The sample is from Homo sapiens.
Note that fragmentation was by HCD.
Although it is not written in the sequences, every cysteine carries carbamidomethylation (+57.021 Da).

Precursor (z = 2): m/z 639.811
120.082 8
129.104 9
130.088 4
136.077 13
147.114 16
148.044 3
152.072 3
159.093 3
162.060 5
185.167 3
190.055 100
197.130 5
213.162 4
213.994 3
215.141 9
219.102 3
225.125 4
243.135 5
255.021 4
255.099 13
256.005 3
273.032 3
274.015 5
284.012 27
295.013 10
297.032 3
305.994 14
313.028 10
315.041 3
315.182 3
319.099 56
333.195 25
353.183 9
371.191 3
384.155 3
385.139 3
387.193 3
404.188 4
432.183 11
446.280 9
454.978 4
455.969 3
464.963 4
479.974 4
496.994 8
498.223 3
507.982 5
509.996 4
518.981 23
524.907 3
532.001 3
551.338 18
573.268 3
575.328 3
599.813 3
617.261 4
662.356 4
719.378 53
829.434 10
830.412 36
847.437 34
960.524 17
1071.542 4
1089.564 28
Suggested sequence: (ac)-M(ox)ELQGSELWK [0.99]
Observed mass: 1277.607 Da
Fragment assignments: 190.06 b(1) | 319.10 b(2) | 719.38 y(6) | 830.41 y(7)-NH3 | 847.44 y(7) | 1089.56 y(9) | 333.20 y(2) | 960.52 y(8) | 147.11 y(1) | 255.10 b(2)-CH4SO | 432.18 b(3) | 829.43 y(7)-H2O | 215.14 int(EL-CO) | 446.28 y(3) | 129.10 y(1)-H2O | 162.06 a(1) | 243.14 int(EL) | 225.13 int(EL-H2O) | 662.36 y(5) | 130.09 y(1)-NH3 | 404.19 a(3) | 617.26 b(5) | 159.09 imm(W) | 575.33 y(4) | 315.18 y(2)-H2O | 387.19 int(GSEL)